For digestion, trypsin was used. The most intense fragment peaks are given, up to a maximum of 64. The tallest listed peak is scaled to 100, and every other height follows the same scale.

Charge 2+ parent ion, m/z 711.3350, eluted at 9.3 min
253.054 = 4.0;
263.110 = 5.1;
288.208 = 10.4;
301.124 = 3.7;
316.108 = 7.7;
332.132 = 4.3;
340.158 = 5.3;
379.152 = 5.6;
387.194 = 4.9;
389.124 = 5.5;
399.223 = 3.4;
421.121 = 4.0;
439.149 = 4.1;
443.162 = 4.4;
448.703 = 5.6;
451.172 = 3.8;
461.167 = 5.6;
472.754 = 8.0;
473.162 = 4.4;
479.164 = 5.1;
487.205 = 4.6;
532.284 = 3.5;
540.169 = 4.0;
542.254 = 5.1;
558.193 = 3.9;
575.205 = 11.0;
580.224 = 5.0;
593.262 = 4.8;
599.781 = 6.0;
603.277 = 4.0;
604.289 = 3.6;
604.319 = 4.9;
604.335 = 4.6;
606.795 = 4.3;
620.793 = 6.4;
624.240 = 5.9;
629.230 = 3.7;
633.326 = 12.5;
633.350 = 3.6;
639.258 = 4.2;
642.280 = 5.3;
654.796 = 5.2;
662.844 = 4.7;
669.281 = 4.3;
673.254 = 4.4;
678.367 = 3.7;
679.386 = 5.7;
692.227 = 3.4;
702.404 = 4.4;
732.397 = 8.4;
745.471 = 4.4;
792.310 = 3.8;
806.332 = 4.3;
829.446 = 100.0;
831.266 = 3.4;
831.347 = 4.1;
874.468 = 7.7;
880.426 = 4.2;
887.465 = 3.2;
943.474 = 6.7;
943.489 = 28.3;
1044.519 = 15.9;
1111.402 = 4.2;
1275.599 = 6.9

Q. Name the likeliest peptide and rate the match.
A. FDDTNPVTEDIR (prob. 99%)

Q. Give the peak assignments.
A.
- y2, 288.208
- b4-H2O, 461.167
- y4, 532.284
- b5-H2O, 575.205
- y5, 633.326
- b6-NH3, 673.254
- y6, 732.397
- y7, 829.446
- y8, 943.489
- y9, 1044.519

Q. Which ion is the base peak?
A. The signal at m/z 829.446 is annotated y7: the last 7 residues (PVTEDIR), charge 1+.